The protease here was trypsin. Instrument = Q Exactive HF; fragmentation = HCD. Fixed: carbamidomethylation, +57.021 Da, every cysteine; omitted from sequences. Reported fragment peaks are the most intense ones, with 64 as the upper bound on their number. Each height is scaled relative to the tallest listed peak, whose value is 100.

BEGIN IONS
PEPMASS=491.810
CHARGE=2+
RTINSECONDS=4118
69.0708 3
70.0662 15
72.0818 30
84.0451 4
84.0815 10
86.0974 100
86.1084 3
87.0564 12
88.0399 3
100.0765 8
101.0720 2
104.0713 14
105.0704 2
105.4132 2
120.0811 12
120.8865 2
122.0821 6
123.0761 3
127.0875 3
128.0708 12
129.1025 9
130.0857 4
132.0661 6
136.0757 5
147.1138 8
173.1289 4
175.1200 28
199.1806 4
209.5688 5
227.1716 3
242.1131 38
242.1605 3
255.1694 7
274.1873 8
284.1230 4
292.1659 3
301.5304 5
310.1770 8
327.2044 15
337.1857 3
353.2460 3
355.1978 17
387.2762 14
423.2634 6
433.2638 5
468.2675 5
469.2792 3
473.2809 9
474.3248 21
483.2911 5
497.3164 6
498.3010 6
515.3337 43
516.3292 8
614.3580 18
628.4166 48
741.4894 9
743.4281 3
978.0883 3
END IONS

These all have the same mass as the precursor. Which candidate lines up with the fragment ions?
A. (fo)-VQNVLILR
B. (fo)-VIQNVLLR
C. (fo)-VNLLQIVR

The answer is (fo)-VNLLQIVR, option C.

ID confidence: high
Fragment ions: {"y1": 175.1200, "y2": 274.1873, "y3": 387.2762, "y4": 515.3337, "y5": 628.4166, "y6": 741.4894, "b1": 128.0708, "b2": 242.1131, "b3": 355.1978, "y4-NH3": 498.3010, "b3-H2O": 337.1857, "a1": 100.0765, "a3": 327.2044, "precursor-NH3²⁺": 483.2911, "int. NLLQ": 469.2792, "imm. V": 72.0818, "imm. Q-NH3": 84.0451, "imm. L/I": 86.0974, "imm. N": 87.0564, "imm. Q": 101.0720}